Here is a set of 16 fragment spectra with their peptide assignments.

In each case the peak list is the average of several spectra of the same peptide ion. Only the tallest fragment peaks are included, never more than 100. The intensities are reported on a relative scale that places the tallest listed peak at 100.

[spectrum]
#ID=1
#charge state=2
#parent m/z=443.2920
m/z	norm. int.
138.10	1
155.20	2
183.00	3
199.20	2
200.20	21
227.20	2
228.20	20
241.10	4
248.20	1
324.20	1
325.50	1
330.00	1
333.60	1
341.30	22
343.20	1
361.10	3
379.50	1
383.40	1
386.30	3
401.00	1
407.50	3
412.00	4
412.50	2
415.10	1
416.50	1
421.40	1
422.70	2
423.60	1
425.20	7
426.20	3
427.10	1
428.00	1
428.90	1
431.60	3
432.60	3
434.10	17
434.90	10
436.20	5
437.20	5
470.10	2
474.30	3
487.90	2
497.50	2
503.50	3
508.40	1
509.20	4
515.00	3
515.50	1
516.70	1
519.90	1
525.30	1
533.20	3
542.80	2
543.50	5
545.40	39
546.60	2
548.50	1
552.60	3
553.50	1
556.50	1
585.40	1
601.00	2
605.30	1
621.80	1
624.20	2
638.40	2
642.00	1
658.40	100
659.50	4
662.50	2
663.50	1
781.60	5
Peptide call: NLIALITK (99%)
Mods: none
Formula: C41H76N10O11
Calculated monoisotopic mass: 884.5695 Da
Intensity explained: 64%
Order not fixed by the main ion series: T7-K8
Fragment matches:
a2	200.20
b2	228.20
b3	341.30
y3	361.10
y7++	386.30
prec-H2O++	434.10
y4	474.30
y5	545.40
y5 iso1	546.60
b6	638.40
y6	658.40
y6 iso1	659.50

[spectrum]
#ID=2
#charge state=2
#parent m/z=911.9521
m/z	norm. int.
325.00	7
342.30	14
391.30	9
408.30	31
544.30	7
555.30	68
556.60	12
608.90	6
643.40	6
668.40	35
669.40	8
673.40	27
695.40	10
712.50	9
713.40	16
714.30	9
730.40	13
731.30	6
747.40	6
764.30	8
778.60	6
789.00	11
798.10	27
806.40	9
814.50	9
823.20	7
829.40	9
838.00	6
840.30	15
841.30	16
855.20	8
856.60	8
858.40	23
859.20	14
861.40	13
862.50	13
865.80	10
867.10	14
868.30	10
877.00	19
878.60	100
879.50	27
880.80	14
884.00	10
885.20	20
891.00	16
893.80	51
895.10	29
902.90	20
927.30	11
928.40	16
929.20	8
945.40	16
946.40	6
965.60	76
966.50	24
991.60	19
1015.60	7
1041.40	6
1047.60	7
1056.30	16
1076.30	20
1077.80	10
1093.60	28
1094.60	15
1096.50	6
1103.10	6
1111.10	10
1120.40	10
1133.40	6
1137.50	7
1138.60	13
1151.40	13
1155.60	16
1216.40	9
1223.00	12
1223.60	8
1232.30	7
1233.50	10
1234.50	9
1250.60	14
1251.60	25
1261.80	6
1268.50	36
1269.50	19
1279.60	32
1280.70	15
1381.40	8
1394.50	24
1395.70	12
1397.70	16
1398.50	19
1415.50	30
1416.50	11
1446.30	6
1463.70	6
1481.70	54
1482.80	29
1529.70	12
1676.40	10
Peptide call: NNLSDGEQSPLLFNFK (99%)
Mods: none
Formula: C81H123N21O27
Calculated monoisotopic mass: 1821.8897 Da
Intensity explained: 62%
Order not fixed by the main ion series: G6-E7, P10-L11, F15-K16
Fragment matches:
b3-NH3	325.00
b3	342.30
y3	408.30
b5	544.30
y4	555.30
y5	668.40
y5 iso1	669.40
b7-NH3	713.40
b7-NH3 iso1	714.30
b7	730.40
b7 iso1	731.30
y14++	798.10
b8-H2O	840.30
b8-NH3	841.30
y15++	855.20
b8	858.40
y7-NH3	861.40
y7	878.60
y7 iso1	879.50
prec-H2O++	902.90
b9-H2O	927.30
b9-NH3	928.40
b9	945.40
b9 iso1	946.40
y8	965.60
y8 iso1	966.50
y9	1093.60
y9 iso1	1094.60
b11-H2O	1137.50
b11-NH3	1138.60
b11	1155.60
b12-H2O	1250.60
b12-NH3	1251.60
y11-H2O	1261.80
b12	1268.50
b12 iso1	1269.50
y11	1279.60
y11 iso1	1280.70
y12	1394.50
y12 iso1	1395.70
b13-H2O	1397.70
b13	1415.50
b13 iso1	1416.50
y13-H2O	1463.70
y13	1481.70
y13 iso1	1482.80
b14	1529.70

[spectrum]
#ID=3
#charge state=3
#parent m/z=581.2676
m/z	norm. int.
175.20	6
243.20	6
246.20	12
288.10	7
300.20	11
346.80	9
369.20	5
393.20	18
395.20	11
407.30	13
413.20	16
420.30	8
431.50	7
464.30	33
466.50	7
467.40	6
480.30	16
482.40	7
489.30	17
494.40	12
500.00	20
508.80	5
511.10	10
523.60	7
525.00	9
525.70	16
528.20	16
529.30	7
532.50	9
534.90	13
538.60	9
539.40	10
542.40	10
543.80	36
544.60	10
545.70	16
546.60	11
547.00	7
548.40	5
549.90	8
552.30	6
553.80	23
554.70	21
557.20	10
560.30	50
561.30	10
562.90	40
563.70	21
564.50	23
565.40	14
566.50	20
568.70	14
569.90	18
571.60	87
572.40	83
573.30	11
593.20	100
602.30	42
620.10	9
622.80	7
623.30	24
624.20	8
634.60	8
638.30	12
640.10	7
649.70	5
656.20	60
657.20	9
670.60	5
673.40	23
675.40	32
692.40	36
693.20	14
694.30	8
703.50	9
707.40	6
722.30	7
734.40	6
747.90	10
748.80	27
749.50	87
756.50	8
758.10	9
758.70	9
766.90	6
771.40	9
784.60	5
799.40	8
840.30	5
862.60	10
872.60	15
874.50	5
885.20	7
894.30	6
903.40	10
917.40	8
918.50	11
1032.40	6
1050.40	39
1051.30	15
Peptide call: QDVDVVSC[+57.0215]FVEAM[+15.9949]AR (99%)
Mods: carbamidomethylation on C8 and oxidation on M13
Formula: C72H116N20O26S2
Calculated monoisotopic mass: 1740.7811 Da
Intensity explained: 30%
Order not fixed by the main ion series: Q1-V5, S7-C8
Fragment matches:
y1	175.20
y2	246.20
y6++	346.80
y3	393.20
y7++	420.30
y4	464.30
b9++	525.70
y9++	543.80
b5	557.20
y5	593.20
b6-H2O	638.30
b6	656.20
b6 iso1	657.20
b12++	675.40
y6	692.40
b13++	748.80
b8	903.40
b9-H2O	1032.40
b9	1050.40
b9 iso1	1051.30

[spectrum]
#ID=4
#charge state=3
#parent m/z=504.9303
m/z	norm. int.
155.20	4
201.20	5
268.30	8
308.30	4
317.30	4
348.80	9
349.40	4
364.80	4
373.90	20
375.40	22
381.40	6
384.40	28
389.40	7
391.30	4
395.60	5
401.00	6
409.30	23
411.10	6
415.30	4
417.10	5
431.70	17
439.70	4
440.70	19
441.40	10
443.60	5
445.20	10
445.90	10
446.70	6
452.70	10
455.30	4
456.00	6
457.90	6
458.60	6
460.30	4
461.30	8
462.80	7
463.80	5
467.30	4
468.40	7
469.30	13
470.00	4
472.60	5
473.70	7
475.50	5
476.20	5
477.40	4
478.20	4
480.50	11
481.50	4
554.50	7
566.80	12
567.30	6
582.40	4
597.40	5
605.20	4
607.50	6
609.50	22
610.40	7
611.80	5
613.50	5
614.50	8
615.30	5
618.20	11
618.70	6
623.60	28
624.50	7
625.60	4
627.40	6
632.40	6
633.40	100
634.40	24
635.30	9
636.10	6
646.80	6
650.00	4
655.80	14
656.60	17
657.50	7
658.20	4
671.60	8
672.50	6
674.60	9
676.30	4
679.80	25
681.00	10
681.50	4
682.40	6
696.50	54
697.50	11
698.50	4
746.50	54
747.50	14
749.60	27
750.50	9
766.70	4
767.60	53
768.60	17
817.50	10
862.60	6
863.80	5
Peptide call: SLHTKEANQLSER (98%)
Mods: none
Formula: C62H105N21O23
Calculated monoisotopic mass: 1511.7692 Da
Intensity explained: 29%
Order not fixed by the main ion series: S1-L2, H3-E6, Q9-L10, S11-R13
Fragment matches:
b2	201.20
b6++	348.80
y6++	373.90
b7++	384.40
y3	391.30
y7++	409.30
b8++	441.40
y5	632.40
b6	696.50
b6 iso1	697.50
y6	746.50
y6 iso1	747.50
b7	767.60
b7 iso1	768.60
y7	817.50

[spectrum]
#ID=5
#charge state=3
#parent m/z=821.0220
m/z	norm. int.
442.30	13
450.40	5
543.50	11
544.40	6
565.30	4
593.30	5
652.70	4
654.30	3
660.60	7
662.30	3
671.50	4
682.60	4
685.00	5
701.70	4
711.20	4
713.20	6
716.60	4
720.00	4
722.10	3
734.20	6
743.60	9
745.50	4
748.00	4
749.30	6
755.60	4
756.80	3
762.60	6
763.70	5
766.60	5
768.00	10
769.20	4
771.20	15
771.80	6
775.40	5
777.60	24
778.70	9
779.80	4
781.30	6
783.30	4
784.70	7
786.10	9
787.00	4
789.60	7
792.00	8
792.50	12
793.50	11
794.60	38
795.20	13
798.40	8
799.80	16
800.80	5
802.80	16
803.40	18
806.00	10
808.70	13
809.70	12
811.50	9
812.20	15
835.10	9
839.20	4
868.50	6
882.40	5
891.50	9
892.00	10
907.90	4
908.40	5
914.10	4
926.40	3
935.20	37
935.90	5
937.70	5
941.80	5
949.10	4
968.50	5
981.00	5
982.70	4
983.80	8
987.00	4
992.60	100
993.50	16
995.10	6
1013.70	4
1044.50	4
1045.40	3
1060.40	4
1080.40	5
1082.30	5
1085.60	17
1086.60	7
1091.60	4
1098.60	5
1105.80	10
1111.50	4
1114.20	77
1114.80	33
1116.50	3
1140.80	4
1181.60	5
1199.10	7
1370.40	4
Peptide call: SFGWDSLDSFM[+15.9949]QHDVQEFNR (99%)
Mods: oxidation on M11
Formula: C108H149N29O36S
Calculated monoisotopic mass: 2460.0441 Da
Intensity explained: 33%
Order not fixed by the main ion series: S1-F2, S9-Q12, H13-D14, V15-Q16, E17-R20
Fragment matches:
y4	565.30
b5	593.30
y12++	777.60
y6	792.50
y13++	835.10
y14++	891.50
b8	908.40
y15++	935.20
y16++	992.60
y8	1044.50
y8 iso1	1045.40
y17++	1085.60
y18++	1114.20

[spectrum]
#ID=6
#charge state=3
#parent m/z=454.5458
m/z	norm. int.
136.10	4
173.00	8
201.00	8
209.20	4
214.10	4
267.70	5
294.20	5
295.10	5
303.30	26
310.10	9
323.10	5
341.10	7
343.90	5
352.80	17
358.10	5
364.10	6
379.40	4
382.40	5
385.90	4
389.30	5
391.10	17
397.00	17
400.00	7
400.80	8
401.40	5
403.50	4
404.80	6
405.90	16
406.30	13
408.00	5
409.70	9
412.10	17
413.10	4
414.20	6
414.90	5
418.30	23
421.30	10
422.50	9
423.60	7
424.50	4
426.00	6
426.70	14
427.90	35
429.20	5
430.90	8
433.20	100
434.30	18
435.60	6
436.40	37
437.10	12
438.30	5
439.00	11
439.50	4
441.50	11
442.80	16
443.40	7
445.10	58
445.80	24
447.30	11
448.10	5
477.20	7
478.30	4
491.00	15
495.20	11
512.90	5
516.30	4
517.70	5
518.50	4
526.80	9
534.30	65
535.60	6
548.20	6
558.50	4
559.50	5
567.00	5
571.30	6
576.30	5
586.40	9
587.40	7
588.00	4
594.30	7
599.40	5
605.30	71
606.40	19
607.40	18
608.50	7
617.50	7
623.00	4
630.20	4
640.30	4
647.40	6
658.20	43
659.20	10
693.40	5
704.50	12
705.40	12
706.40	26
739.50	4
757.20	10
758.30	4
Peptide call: M[+15.9949]M[+15.9949]SLYVASHYK (99%)
Mods: oxidation on M1 and oxidation on M2
Formula: C60H92N14O18S2
Calculated monoisotopic mass: 1360.6155 Da
Intensity explained: 30%
Order not fixed by the main ion series: Y10-K11
Fragment matches:
imm(Y)	136.10
b2	295.10
y5++	303.30
y2	310.10
y6++	352.80
b7-H2O++ or y10+++	405.90
y3	447.30
y8++	491.00
b4	495.20
b9++	526.80
y4	534.30
y5	605.30
y5 iso1	606.40
b5	658.20
b5 iso1	659.20
y6	704.50
b6	757.20
b6 iso1	758.30

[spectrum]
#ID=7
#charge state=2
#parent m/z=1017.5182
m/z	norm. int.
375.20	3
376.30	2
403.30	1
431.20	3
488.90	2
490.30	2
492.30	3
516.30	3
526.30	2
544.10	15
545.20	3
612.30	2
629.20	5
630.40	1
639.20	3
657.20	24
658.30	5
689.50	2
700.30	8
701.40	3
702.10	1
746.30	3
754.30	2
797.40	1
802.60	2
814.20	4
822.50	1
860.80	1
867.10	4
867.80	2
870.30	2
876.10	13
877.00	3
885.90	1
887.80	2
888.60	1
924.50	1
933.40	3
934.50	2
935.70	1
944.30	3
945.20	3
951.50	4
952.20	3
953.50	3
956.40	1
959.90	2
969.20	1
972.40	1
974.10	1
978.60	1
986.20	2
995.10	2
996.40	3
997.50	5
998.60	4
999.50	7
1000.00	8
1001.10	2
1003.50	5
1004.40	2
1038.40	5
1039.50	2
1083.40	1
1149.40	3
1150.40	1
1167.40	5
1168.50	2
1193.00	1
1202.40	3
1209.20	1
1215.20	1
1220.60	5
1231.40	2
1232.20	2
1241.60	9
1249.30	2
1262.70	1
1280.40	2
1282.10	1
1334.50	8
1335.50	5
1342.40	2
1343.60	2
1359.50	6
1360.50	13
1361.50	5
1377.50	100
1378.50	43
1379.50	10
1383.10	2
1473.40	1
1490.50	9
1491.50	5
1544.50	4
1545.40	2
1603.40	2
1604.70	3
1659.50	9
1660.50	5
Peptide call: PADFLIPIESHNPIDNNK (99%)
Mods: none
Formula: C91H140N24O29
Calculated monoisotopic mass: 2033.0218 Da
Intensity explained: 65%
Order not fixed by the main ion series: P1-D3, F4-L5, P7-I8, S10-H11, P13-D15, N16-K18
Fragment matches:
b5	544.10
b5 iso1	545.20
a6	629.20
b6-H2O	639.20
b6	657.20
b6 iso1	658.30
y6	700.30
y6 iso1	701.40
y7	814.20
y15++	876.10
b9	996.40
y9	1038.40
y9 iso1	1039.50
y10-H2O	1149.40
y10	1167.40
y10 iso1	1168.50
b11-H2O	1202.40
b11	1220.60
b12	1334.50
b12 iso1	1335.50
y12-H2O	1359.50
y12-NH3	1360.50
y12-NH3 iso1	1361.50
y12	1377.50
y12 iso1	1378.50
y13	1490.50
y13 iso1	1491.50
b15	1659.50
b15 iso1	1660.50

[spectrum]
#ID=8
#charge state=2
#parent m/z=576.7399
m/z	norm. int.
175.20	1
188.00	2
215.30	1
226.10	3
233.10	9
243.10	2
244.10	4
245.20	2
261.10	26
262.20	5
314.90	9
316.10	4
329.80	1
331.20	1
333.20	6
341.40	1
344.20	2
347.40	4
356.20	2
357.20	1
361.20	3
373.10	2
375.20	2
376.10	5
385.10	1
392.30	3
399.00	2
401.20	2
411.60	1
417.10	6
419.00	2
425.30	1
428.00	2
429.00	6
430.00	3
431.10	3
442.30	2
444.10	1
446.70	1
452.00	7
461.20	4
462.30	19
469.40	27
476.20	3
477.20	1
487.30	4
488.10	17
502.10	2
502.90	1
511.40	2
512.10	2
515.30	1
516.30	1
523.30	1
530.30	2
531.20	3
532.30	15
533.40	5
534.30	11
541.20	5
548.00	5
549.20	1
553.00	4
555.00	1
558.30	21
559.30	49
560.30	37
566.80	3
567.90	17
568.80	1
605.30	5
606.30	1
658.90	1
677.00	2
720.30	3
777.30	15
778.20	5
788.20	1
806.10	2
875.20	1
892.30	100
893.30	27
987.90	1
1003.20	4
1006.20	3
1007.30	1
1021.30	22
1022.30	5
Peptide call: MEDGDEESLK (99%)
Mods: none
Formula: C45H73N11O22S
Calculated monoisotopic mass: 1151.4652 Da
Intensity explained: 37%
Order not fixed by the main ion series: S8-L9
Fragment matches:
a2	233.10
b2	261.10
b3	376.10
y4	476.20
y4 iso1	477.20
b5	548.00
prec-H2O++	567.90
y5	605.30
y5 iso1	606.30
y6	720.30
y7	777.30
b7	806.10
y8	892.30
b9	1006.20
b9 iso1	1007.30
y9	1021.30
y9 iso1	1022.30

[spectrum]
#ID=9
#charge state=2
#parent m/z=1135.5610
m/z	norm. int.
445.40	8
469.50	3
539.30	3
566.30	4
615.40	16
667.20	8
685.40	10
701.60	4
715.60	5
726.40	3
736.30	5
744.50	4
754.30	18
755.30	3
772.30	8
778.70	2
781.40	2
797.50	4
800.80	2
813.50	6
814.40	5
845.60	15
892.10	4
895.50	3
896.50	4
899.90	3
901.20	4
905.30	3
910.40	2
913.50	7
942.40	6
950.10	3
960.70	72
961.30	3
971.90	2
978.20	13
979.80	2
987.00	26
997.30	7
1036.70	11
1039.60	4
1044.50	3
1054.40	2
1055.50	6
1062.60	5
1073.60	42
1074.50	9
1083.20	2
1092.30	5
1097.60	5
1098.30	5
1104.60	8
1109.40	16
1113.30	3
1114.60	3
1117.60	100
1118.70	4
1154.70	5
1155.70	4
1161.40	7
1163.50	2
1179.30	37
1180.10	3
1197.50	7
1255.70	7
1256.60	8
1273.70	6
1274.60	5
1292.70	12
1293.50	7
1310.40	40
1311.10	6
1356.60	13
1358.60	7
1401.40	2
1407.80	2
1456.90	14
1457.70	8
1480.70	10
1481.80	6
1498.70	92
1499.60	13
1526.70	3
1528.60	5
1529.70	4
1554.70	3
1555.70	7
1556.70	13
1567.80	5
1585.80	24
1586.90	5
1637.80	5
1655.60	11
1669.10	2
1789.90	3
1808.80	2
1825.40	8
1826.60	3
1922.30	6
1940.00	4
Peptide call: Q[-17.0265]SVGDNTSPQTVIDTEGLNAIK (99%)
Mods: cyclisation to pyroglutamate on Q1
Formula: C95H156N26O38
Calculated monoisotopic mass: 2269.1074 Da
Intensity explained: 56%
Order not fixed by the main ion series: Q1-S2, G4-T7, P9-Q10, T11-V12, G17-L18, A20-K22
Fragment matches:
y4	445.40
b6-H2O	566.30
y6	615.40
b7-H2O	667.20
b7	685.40
y7-H2O	726.40
y7	744.50
b8-H2O	754.30
b8	772.30
y8	845.60
y9	960.70
y19-H2O++	978.20
y19++	987.00
b10	997.30
y20++	1036.70
y10-H2O	1055.50
y10	1073.60
y10 iso1	1074.50
y11-H2O	1154.70
b12	1197.50
y12-H2O	1255.70
y12-NH3	1256.60
y12	1273.70
y12 iso1	1274.60
b13-H2O	1292.70
b13	1310.40
b14-H2O	1407.80
y14-H2O	1480.70
y14	1498.70
y14 iso1	1499.60
b15	1526.70
y15-H2O	1567.80
y15	1585.80
y15 iso1	1586.90
b16-H2O	1637.80
b16	1655.60
b18-NH3	1808.80
b19	1940.00

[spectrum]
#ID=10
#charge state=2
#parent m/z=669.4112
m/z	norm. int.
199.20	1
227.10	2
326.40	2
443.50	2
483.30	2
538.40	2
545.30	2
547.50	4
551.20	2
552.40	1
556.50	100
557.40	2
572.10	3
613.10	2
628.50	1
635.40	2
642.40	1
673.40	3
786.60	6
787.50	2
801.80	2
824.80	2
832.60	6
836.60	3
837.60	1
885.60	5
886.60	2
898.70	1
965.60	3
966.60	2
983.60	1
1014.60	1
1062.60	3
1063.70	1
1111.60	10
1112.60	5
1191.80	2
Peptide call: LIPEVIGRAIEK (99%)
Mods: none
Formula: C61H108N16O17
Calculated monoisotopic mass: 1336.8078 Da
Intensity explained: 73%
Order not fixed by the main ion series: P3-E4, G7-I10, E11-K12
Fragment matches:
y10-H2O++	547.50
y10++	556.50
y6	673.40
y7	786.60
y7 iso1	787.50
y8	885.60
y8 iso1	886.60
b10	1062.60
b10 iso1	1063.70
y10	1111.60
y10 iso1	1112.60

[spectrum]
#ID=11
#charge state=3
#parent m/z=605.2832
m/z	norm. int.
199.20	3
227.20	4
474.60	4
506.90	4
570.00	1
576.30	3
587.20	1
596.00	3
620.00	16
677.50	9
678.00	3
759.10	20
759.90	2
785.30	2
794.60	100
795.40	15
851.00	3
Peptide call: LLAYDPENPESHSGER (90%)
Mods: none
Formula: C77H116N22O29
Calculated monoisotopic mass: 1812.8279 Da
Intensity explained: 84%
Order not fixed by the main ion series: P6-E7, N8-R16
Fragment matches:
a2	199.20
b2	227.20
y9++	506.90
b5	576.30
y11++	620.00
y12++	677.50
y13++	759.10
y14++	794.60
y15++	851.00

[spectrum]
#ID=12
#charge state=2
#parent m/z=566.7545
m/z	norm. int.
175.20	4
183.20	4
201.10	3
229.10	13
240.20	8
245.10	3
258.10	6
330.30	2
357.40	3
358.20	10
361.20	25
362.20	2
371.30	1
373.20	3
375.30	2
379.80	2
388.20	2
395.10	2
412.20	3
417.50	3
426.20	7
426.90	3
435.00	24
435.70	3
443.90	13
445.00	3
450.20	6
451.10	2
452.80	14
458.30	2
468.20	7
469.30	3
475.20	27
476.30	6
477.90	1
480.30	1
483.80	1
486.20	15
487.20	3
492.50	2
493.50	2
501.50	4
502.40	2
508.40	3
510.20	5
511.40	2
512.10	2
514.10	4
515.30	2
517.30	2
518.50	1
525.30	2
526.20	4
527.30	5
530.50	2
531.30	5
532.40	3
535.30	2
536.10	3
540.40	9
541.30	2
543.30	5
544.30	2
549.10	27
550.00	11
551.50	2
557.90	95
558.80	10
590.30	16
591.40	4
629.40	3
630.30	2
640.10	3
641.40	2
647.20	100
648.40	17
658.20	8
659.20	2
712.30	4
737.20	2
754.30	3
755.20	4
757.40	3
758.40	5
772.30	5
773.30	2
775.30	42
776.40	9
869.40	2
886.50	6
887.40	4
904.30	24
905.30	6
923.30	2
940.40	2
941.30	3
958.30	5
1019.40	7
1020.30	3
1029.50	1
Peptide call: LDEQGDNWR (99%)
Mods: none
Formula: C47H69N15O18
Calculated monoisotopic mass: 1131.4945 Da
Intensity explained: 65%
Order not fixed by the main ion series: none
Fragment matches:
y1	175.20
a2	201.10
b2	229.10
b3	358.20
y2	361.20
y2 iso1	362.20
y7-H2O++	443.90
y7++	452.80
b4-H2O	468.20
b4-H2O iso1	469.30
y3	475.20
y3 iso1	476.30
b4	486.20
b4 iso1	487.20
b5-H2O	525.30
b5-NH3	526.20
b5	543.30
b5 iso1	544.30
prec-H2O++	557.90
y4	590.30
y4 iso1	591.40
y5	647.20
b6	658.20
b6 iso1	659.20
b7-H2O	754.30
b7-NH3	755.20
y6-H2O	757.40
b7	772.30
b7 iso1	773.30
y6	775.30
y6 iso1	776.40
y7	904.30
y7 iso1	905.30
b8-H2O	940.40
b8-NH3	941.30
b8	958.30
y8	1019.40
y8 iso1	1020.30

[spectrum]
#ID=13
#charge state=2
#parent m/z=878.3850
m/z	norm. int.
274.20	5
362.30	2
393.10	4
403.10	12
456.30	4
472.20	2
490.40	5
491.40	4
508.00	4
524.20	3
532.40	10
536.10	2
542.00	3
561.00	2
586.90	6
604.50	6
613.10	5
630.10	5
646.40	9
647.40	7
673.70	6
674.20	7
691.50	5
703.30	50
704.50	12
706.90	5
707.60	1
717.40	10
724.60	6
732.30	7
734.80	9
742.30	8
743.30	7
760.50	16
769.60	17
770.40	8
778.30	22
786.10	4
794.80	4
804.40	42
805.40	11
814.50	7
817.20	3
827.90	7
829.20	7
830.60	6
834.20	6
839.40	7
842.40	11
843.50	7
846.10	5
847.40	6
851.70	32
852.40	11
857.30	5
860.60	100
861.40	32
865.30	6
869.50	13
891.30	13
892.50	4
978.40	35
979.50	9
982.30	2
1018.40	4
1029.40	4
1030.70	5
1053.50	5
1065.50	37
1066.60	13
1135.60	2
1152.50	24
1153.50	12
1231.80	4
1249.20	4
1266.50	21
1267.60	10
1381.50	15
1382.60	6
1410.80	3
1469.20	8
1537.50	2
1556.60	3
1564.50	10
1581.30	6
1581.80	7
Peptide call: ISSSDNSSSSTGNEEVR (99%)
Mods: none
Formula: C66H110N22O34
Calculated monoisotopic mass: 1754.7555 Da
Intensity explained: 46%
Order not fixed by the main ion series: I1-S3, V16-R17
Fragment matches:
y2	274.20
y3	403.10
b5-H2O	472.20
y4	532.40
y5	646.40
b7-NH3	674.20
y6	703.30
y14++	734.80
b8	778.30
y7	804.40
y7 iso1	805.40
b9-H2O	847.40
b9	865.30
prec-H2O++	869.50
y8	891.30
y9	978.40
y9 iso1	979.50
b11	1053.50
y10	1065.50
y10 iso1	1066.60
y11	1152.50
y11 iso1	1153.50
y12	1266.50
y12 iso1	1267.60
y13	1381.50
y13 iso1	1382.60
b16-NH3	1564.50

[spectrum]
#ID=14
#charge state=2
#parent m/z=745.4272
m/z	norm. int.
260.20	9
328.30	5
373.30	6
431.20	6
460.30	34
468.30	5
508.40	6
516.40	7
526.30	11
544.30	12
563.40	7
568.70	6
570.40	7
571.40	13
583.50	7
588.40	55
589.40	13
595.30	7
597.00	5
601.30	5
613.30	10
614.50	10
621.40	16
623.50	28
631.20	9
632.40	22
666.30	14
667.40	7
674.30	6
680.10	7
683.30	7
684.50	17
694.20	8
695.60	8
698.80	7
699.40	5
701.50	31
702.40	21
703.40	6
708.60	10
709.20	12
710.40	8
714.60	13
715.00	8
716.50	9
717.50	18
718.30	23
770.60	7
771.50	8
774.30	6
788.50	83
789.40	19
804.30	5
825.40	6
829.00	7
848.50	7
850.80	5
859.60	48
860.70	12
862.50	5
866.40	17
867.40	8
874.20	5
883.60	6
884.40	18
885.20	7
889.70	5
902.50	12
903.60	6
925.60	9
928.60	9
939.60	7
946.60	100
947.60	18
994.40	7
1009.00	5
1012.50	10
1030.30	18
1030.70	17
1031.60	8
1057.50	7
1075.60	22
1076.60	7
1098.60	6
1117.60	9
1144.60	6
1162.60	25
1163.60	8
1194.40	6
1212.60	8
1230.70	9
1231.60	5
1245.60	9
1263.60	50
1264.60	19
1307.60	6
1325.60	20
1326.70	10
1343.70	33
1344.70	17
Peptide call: LITSESASIQSLIK (99%)
Mods: none
Formula: C65H116N16O23
Calculated monoisotopic mass: 1488.8399 Da
Intensity explained: 61%
Order not fixed by the main ion series: none
Fragment matches:
y2	260.20
b3	328.30
y3	373.30
y4	460.30
a5	516.40
b5-H2O	526.30
b5	544.30
y5-H2O	570.40
y5-NH3	571.40
y5	588.40
y5 iso1	589.40
b6-H2O	613.30
y12-H2O++	623.50
b6	631.20
y12++	632.40
y6-NH3 or b7-H2O	684.50
y6	701.50
y7	788.50
y8	859.60
y8 iso1	860.70
b9-H2O	884.40
b9	902.50
b9 iso1	903.60
y9-H2O	928.60
y9	946.60
y9 iso1	947.60
b10-H2O	1012.50
y10-H2O	1057.50
y10	1075.60
y10 iso1	1076.60
b11	1117.60
y11-H2O	1144.60
y11	1162.60
y11 iso1	1163.60
b12-H2O	1212.60
b12	1230.70
b12 iso1	1231.60
y12	1263.60
y12 iso1	1264.60
b13	1343.70
b13 iso1	1344.70

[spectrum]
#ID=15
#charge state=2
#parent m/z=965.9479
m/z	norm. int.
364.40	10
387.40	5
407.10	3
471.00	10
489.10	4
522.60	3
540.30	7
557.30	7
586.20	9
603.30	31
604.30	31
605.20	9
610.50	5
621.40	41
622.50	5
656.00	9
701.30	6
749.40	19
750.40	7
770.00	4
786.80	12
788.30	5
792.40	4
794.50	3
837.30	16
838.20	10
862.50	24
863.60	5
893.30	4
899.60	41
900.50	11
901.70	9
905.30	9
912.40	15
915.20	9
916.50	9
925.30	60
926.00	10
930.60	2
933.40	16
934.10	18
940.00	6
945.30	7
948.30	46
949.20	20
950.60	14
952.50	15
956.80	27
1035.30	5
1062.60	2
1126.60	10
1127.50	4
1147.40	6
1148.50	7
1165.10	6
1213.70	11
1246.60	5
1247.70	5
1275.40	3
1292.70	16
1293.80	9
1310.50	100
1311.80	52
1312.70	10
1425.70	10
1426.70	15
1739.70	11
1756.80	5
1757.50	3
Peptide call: QETM[+15.9949]DPSYTLQSM[+15.9949]VLR (99%)
Mods: oxidation on M4 and oxidation on M13
Formula: C80H131N21O30S2
Calculated monoisotopic mass: 1929.8812 Da
Intensity explained: 41%
Order not fixed by the main ion series: Q1-E2, Y8-T9, S12-M13, V14-L15
Fragment matches:
y3	387.40
b4-NH3	489.10
b5-H2O	603.30
y5	621.40
y5 iso1	622.50
y11++	656.00
b6-NH3	701.30
y6	749.40
y6 iso1	750.40
y13++	786.80
b7-NH3	788.30
y14++	837.30
y7	862.50
y7 iso1	863.60
prec-H2O++	956.80
y9	1126.60
y9 iso1	1127.50
y10	1213.70
y11-H2O or b11-H2O	1292.70
y11 or b11	1310.50
y12	1425.70
b15-NH3	1739.70
b15	1756.80

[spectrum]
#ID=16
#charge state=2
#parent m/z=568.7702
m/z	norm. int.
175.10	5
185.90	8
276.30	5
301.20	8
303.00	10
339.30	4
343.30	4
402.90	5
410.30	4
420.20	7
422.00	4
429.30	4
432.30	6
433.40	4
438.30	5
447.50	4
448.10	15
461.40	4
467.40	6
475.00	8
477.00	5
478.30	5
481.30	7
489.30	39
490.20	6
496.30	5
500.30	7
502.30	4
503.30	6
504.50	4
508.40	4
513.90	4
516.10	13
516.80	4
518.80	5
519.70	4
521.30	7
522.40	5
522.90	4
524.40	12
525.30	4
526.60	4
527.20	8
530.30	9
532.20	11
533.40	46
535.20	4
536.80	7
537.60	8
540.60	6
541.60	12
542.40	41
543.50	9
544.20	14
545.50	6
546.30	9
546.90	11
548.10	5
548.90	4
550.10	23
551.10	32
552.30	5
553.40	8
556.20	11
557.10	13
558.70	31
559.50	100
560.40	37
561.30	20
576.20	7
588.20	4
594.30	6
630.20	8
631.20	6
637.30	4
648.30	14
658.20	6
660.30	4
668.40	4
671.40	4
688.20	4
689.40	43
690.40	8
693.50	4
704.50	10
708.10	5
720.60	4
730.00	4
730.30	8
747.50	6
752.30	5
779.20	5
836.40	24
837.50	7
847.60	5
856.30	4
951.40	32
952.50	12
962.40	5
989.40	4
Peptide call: NADFLSGEQR (99%)
Mods: none
Formula: C47H73N15O18
Calculated monoisotopic mass: 1135.5258 Da
Intensity explained: 36%
Order not fixed by the main ion series: N1-A2, E8-Q9
Fragment matches:
y1	175.10
b3	301.20
a4	420.20
y3	432.30
b4	448.10
y4	489.30
y4 iso1	490.20
b5-NH3	544.20
prec-H2O++	559.50
b5	561.30
y5	576.20
b6	648.30
y6-H2O	671.40
y6	689.40
y6 iso1	690.40
y7	836.40
y7 iso1	837.50
y8	951.40
y8 iso1	952.50
b9	962.40

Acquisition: The material is from Schizosaccharomyces pombe. MS/MS fragmentation: CID. Fragments were measured at unit resolution, so match them within 0.5 m/z.